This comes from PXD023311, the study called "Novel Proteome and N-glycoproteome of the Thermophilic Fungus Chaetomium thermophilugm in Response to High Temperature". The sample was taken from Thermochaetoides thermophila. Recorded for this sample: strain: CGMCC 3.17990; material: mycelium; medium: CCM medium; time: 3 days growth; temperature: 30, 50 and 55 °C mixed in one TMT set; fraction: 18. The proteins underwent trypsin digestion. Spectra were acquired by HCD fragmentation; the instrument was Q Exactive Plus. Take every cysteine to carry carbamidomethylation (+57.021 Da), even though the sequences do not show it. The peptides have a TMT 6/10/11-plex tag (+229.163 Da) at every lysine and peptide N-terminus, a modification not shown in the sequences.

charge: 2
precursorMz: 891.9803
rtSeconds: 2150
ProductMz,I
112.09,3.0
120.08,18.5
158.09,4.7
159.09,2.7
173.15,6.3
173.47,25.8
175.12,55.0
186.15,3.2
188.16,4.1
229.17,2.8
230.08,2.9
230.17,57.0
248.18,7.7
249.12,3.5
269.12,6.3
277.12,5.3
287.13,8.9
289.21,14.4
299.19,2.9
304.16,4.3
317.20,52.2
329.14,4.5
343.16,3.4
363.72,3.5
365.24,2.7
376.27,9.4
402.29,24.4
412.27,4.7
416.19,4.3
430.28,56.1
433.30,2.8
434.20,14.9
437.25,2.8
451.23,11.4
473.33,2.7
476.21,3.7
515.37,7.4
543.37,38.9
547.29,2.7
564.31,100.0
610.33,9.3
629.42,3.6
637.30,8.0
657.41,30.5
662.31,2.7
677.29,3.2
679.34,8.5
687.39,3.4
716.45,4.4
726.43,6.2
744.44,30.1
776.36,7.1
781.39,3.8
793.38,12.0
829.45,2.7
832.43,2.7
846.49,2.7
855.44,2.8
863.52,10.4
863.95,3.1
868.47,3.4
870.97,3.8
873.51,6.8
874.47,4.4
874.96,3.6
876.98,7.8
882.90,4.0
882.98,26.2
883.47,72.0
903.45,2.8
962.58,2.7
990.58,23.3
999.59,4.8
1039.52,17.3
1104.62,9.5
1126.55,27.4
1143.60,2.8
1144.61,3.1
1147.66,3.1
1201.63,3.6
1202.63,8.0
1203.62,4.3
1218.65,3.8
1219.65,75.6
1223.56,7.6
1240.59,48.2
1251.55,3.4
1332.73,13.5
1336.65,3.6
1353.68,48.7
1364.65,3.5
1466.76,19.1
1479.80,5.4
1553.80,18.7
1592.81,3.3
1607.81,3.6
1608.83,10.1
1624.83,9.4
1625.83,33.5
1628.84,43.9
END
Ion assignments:
m/z 112.09: immonium R-NH3
m/z 120.08: immonium F
m/z 158.09: y(1)-NH3
m/z 175.12: y(1)
m/z 230.08: int. ND
m/z 230.17: whole tag
m/z 249.12: int. FE-CO
m/z 277.12: int. FE
m/z 287.13: y(2)-NH3
m/z 289.21: a(1)
m/z 304.16: y(2)
m/z 317.20: b(1)
m/z 329.14: int. VND
m/z 343.16: int. NDI
m/z 402.29: a(2)
m/z 412.27: b(2)-H2O
m/z 430.28: b(2)
m/z 434.20: y(3)-NH3
m/z 451.23: y(3)
m/z 476.21: int. FVND
m/z 515.37: a(3)
m/z 543.37: b(3)
m/z 547.29: y(4)-NH3
m/z 564.31: y(4)
m/z 629.42: a(4)
m/z 657.41: b(4)
m/z 662.31: y(5)-NH3
m/z 679.34: y(5)
m/z 716.45: a(5)
m/z 726.43: b(5)-H2O
m/z 744.44: b(5)
m/z 776.36: y(6)-NH3
m/z 793.38: y(6)
m/z 873.51: b(6)-H2O
m/z 882.98: prec-H2O++
m/z 883.47: prec-NH3++
m/z 962.58: a(7)
m/z 990.58: b(7)
m/z 1039.52: y(8)
m/z 1104.62: b(8)
m/z 1126.55: y(9)
m/z 1201.63: b(9)-H2O
m/z 1219.65: b(9)
m/z 1223.56: y(10)-NH3
m/z 1240.59: y(10)
m/z 1332.73: b(10)
m/z 1336.65: y(11)-NH3
m/z 1353.68: y(11)
m/z 1466.76: y(12)
m/z 1479.80: b(11)
m/z 1608.83: b(12)
Peptide candidates: {"SILNSFVNDIFER": "99%"}
Modifications: only the fixed ones | Molecular formula: C78[13C]4H128N19[15N]O24 | Calculated mass: 1781.9515 Da | Error: -3.1 ppm | Share of listed intensity explained: 76% | Cleavages seen: 11 of 12 | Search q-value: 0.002 | Protein match: Histone H2B (CTHT_0048210, G0SAY2) | Observed mass: 1781.946 Da | Termini: one end was not made by the enzyme | Stretches of unproven order: F6-V7